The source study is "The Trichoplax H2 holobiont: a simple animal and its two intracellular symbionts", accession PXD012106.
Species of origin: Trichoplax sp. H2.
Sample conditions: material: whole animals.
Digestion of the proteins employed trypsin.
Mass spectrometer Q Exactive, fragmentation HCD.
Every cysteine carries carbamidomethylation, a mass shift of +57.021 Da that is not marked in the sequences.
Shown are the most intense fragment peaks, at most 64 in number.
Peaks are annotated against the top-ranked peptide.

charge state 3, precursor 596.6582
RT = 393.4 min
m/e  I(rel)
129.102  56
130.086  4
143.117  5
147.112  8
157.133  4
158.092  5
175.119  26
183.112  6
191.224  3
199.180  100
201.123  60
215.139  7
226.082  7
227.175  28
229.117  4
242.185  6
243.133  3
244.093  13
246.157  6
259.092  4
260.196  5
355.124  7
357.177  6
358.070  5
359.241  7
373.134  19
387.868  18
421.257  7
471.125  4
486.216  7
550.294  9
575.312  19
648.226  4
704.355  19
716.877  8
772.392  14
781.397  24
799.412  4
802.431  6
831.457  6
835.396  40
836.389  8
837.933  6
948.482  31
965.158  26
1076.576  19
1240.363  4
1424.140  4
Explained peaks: y1 175.119; y2 246.157; y3 359.241; y5 575.312; y6 704.355; y7 835.396; y8 948.482; y9 1076.576; y12^2 716.877; y13^2 781.397; y14^2 837.933; b2 227.175; y1-NH3 158.092; y13-H2O^2 772.392; a2 199.180; int. LE-CO 215.139; int. EN-H2O 226.082; int. IK 242.185; int. LE 243.133; int. EN 244.093; int. ENE-H2O 355.124; int. LEN 357.177; int. ENE 373.134; int. LENE 486.216
Rank 1: LLENEIKIMESEIAR, probability 0.99
Modified residues: none
Molecular formula: C77H134N20O26S
Monoisotopic mass: 1786.9499 Da
Error: +1.6 ppm
Explained intensity: 62%
Bond coverage: 11 of 14
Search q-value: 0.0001
From protein: AAA+ ATPase domain-containing protein (TRIADDRAFT_49668, B3RLD8)
Residues: 12-26
Neutral mass: 1786.953 Da